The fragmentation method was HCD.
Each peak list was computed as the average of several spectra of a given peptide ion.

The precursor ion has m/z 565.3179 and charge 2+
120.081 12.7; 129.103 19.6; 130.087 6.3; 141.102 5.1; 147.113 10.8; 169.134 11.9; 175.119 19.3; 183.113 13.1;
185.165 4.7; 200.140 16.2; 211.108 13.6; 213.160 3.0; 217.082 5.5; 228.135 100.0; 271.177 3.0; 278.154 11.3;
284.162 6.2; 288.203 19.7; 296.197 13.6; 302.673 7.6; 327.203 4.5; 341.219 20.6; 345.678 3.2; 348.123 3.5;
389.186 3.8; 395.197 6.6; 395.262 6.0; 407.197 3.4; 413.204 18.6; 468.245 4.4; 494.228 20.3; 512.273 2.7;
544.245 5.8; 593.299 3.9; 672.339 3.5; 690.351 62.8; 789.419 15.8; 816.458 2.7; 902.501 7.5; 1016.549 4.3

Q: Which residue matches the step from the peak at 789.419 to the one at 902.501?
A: The two peaks differ by 113.082; this matches leucine or isoleucine (L/I), residue mass 113.084.

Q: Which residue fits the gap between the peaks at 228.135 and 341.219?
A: They sit 113.084 apart, and that matches leucine or isoleucine (L/I) (residue mass 113.084).

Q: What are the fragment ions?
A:
mz,ion
147.113,y1
278.154,y2
407.197,y3
494.228,y4
593.299,y5
690.351,y6
345.678,y6^2
789.419,y7
902.501,y8
1016.549,y9
228.135,b2
341.219,b3
129.103,y1-H2O
130.087,y1-NH3
389.186,y3-H2O
672.339,y6-H2O
211.108,b2-NH3
200.140,a2
185.165,internal IV-CO
213.160,internal IV
217.082,internal SE
284.162,internal PVS
296.197,internal VPV
327.203,internal NIV
348.123,internal SEM
413.204,internal PVSE
544.245,internal PVSEM

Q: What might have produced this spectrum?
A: INIVPVSEMK, probability 99%

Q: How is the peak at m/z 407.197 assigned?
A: mz=407.197; ion=y3; description=the last 3 residues (EMK), charge 1+

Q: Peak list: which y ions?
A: y1, y2, y3, y4, y5, y6, y7, y8 and y9.